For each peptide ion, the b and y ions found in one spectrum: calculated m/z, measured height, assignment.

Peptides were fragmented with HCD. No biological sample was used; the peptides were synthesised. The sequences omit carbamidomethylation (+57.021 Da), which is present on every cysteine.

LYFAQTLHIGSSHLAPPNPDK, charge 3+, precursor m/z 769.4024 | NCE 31
```
1639.859 [3.0%] [b15]
1469.750 [5.0%] [y14]
1332.691 [7.0%] [y13]
1318.679 [1.0%] [b12]
1219.607 [15.0%] [y12]
1162.585 [3.0%] [y11]
1097.058 [4.0%] [y20++]
1087.594 [2.0%] [b9]
1075.553 [3.0%] [y10]
1015.526 [26.0%] [y19++]
988.521 [2.0%] [y9]
974.509 [6.0%] [b8]
941.992 [18.0%] [y18++]
917.486 [1.0%] [b17++]
906.474 [8.0%] [y17++]
851.462 [9.0%] [y8]
842.444 [14.0%] [y16++]
837.451 [1.0%] [b7]
820.433 [4.0%] [b15++]
791.920 [7.0%] [y15++]
784.915 [3.0%] [b14++]
738.378 [28.0%] [y7]
735.378 [17.0%] [y14++]
728.373 [8.0%] [b13++]
724.366 [1.0%] [b6]
667.341 [100.0%] [y6]
666.849 [4.0%] [y13++]
623.319 [1.0%] [b5]
610.307 [4.0%] [y12++]
581.796 [2.0%] [y11++]
570.288 [9.0%] [y5]
495.260 [4.0%] [b4]
494.764 [2.0%] [y9++]
473.235 [4.0%] [y4]
424.223 [15.0%] [b3]
359.193 [25.0%] [y3]
334.174 [3.0%] [y6++]
277.155 [46.0%] [b2]
262.140 [3.0%] [y2]
147.113 [6.0%] [y1]
```

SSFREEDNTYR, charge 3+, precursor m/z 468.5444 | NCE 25
```
965.396 [1.0%] [b8]
851.353 [5.0%] [b7]
736.326 [3.0%] [b6]
668.300 [7.0%] [y5]
658.797 [38.0%] [y10++]
615.281 [100.0%] [y9++]
607.283 [16.0%] [b5]
553.273 [12.0%] [y4]
541.747 [10.0%] [y8++]
533.725 [3.0%] [b9++]
483.202 [2.0%] [b8++]
478.241 [1.0%] [b4]
439.230 [14.0%] [y3]
426.180 [4.0%] [b7++]
368.667 [2.0%] [b6++]
338.182 [11.0%] [y2]
175.119 [3.0%] [y1]
175.071 [19.0%] [b2]
```

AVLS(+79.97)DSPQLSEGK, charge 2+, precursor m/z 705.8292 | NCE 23
```
1240.546 [20.0%] [y11]
1207.524 [8.0%] [b11]
1127.462 [49.0%] [y10]
991.450 [23.0%] [b9]
960.463 [13.0%] [y9]
878.366 [9.0%] [b8]
845.436 [34.0%] [y8]
758.404 [71.0%] [y7]
670.311 [9.0%] [y12++]
661.352 [7.0%] [y6]
653.254 [16.0%] [b6]
620.776 [100.0%] [y11++]
566.222 [16.0%] [b5]
533.293 [22.0%] [y5]
420.209 [60.0%] [y4]
333.177 [19.0%] [y3]
284.197 [21.0%] [b3]
204.134 [28.0%] [y2]
171.113 [34.0%] [b2]
147.113 [8.0%] [y1]
```

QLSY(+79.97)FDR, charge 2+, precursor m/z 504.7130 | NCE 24
```
880.360 [4.0%] [y6]
767.276 [47.0%] [y5]
680.244 [17.0%] [y4]
440.684 [4.0%] [y6++]
437.214 [26.0%] [y3]
384.142 [100.0%] [y5++]
290.146 [8.0%] [y2]
242.150 [6.0%] [b2]
175.119 [9.0%] [y1]
```

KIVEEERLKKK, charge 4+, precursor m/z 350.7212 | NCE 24
```
579.846 [40.7%] [y9++]
530.311 [100.0%] [y8++]
470.297 [8.5%] [b4]
465.790 [55.9%] [y7++]
424.594 [27.1%] [y10+++]
418.591 [8.5%] [b10+++]
401.269 [40.7%] [y6++]
386.900 [23.7%] [y9+++]
353.877 [6.8%] [y8+++]
341.255 [23.7%] [b3]
310.863 [6.8%] [y7+++]
275.208 [8.5%] [y2]
267.848 [32.2%] [y6+++]
242.186 [13.6%] [b2]
224.834 [11.9%] [y5+++]
147.113 [13.6%] [y1]
```